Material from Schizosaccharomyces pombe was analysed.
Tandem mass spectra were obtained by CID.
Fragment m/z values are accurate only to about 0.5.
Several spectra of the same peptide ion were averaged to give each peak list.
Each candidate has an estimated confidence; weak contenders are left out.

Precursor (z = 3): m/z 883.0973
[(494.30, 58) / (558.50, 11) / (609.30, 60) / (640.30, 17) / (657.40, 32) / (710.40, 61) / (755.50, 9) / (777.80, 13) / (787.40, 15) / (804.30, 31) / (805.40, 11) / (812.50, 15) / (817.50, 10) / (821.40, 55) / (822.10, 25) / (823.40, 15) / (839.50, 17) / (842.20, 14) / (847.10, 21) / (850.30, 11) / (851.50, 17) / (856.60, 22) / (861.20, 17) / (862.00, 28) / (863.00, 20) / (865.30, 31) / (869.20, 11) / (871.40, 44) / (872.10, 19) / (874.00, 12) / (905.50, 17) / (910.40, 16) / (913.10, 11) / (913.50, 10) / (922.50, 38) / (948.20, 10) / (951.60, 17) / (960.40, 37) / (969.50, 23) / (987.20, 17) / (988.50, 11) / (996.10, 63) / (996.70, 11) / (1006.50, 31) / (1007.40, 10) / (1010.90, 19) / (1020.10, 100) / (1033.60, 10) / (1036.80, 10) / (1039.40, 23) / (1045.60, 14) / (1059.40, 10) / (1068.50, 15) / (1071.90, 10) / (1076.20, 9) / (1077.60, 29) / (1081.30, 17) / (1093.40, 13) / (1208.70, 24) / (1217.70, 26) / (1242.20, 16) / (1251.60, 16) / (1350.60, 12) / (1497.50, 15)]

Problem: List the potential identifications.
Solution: NVSGEAVFTTSPVGYVESLTDPSYK
Chance of being right: 0.99

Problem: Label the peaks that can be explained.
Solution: 494.30 [y4+]; 609.30 [y5+]; 640.30 [b7-NH3+]; 657.40 [b7+]; 710.40 [y6+]; 755.50 [b15++]; 777.80 [y14++]; 787.40 [b8-NH3+]; 804.30 [b8+]; 805.40 [b8+ iso1]; 821.40 [y15++]; 823.40 [y7+]; 872.10 [y16++]; 905.50 [b9+]; 910.40 [y8+]; 913.10 [b18++]; 922.50 [y17++]; 960.40 [b19-H2O++]; 969.50 [b19++]; 988.50 [b10-H2O+]; 996.10 [y18++]; 1006.50 [b10+]; 1007.40 [b10+ iso1]; 1020.10 [b20++]; 1039.40 [y9+]; 1045.60 [y19++]; 1077.60 [b21++]; 1081.30 [y20++]; 1093.40 [b11+]; 1217.70 [y23++]; 1242.20 [b24-H2O++]

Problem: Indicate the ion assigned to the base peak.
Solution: That's b20++ at m/z 1020.10, in other words the first 20 residues (NVSGEAVFTTSPVGYVESLT), charge 2+.

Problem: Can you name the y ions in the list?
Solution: y4, y5, y6, y7, y8, y9, y14, y15, y16, y17, y18, y19, y20 and y23.

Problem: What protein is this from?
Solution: Carbamoyl phosphate synthase arginine-specific small chain (arg5, O60060), residues 66 to 90.

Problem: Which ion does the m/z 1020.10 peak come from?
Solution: The peak at m/z 1020.10 comes from b20++, that is, the first 20 residues (NVSGEAVFTTSPVGYVESLT), charge 2+.